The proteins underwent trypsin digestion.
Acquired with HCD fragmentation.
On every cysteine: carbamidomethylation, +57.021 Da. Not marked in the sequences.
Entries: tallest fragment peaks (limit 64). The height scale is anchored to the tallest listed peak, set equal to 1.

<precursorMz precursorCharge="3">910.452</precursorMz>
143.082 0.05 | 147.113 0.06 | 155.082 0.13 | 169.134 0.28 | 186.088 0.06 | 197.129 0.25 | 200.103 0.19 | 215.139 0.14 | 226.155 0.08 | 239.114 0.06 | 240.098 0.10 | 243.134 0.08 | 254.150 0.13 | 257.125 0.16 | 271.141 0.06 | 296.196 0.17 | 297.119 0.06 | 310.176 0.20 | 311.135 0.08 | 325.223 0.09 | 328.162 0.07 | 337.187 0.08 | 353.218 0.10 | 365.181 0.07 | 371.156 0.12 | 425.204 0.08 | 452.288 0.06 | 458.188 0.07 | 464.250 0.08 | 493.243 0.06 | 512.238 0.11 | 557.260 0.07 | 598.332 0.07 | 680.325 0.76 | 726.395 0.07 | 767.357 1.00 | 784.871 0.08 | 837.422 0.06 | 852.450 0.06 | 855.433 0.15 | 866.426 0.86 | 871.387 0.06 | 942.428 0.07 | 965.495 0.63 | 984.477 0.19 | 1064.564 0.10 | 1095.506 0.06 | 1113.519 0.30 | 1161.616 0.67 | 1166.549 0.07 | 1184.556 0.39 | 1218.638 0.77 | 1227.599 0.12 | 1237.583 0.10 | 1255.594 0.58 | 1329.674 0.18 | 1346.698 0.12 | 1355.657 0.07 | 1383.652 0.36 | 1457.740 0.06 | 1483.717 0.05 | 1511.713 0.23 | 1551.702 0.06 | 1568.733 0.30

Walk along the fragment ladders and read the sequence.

The neutral mass of the precursor (m/z 910.452, 3+) is 2728.334 Da.

y series | from C-terminus | start H2O + H+ (19.018):
y1 147.113: +128.095 = K
y2 310.176: +163.063 = Y
y3 425.204: +115.028 = D
y4 512.238: +87.034 = S
y6 680.325: +168.087 = tentatively A + P, order unknown
y7 767.357: +87.032 = S
y8 866.426: +99.069 = V
y9 965.495: +99.069 = V
y10 1064.564: +99.069 = V
y11 1161.616: +97.052 = P
y12 1218.638: +57.022 = G
y13 1346.698: +128.060 = Q
Mass difference, last y ion to MH+: 1382.64 = a stretch that the mass alone does not identify

Beginning at a proton (1.007), read the b ions from the N-terminus:
b2 243.134: +242.127 = tentatively E + L/I, or K + N, order unknown
b 598.332: +355.198 = a stretch that the mass alone does not identify
b 726.395: +128.063 = Q
b 855.433: +129.038 = E
b 984.477: +129.044 = E
b 1113.519: +129.042 = E
b 1184.556: +71.037 = A
b 1255.594: +71.038 = A
b 1383.652: +128.058 = Q
b 1511.713: +128.061 = Q
b 1568.733: +57.020 = G

These steps get as far as {242.127}{355.198}QEEEAAQQGPVVVS{168.087}SDYK, leaving the gaps open.

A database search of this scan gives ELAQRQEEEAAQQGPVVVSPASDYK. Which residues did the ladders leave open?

242.127: EL, 242.127 by calculation
355.198: AQR, 355.197 by calculation
168.087: PA, 168.090 by calculation
Whole peptide: calculated 2728.330 Da, measured 2728.334.

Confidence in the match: secure
Fragment ions:
143.082	int AA
147.113	y1
155.082	int GP
169.134	int PV-CO
186.088	int QG
197.129	int PV
200.103	int AQ
215.139	a2
243.134	b2
254.150	int GPV
257.125	int QQ
271.141	int AAQ
296.196	int PVV
310.176	y2
328.162	int AQQ
353.218	int GPVV
371.156	int PASD
425.204	y3
512.238	y4
557.260	b9++
598.332	b5
680.325	y6
726.395	b6
767.357	y7
784.871	b14++
837.422	b7-H2O
855.433	b7
866.426	y8
965.495	y9
984.477	b8
1064.564	y10
1095.506	b9-H2O
1113.519	b9
1161.616	y11
1166.549	b10-H2O
1184.556	b10
1218.638	y12
1227.599	a11
1237.583	b11-H2O
1255.594	b11
1329.674	y13-NH3
1346.698	y13
1355.657	a12
1383.652	b12
1457.740	y14-NH3
1483.717	a13
1511.713	b13
1551.702	b14-NH3
1568.733	b14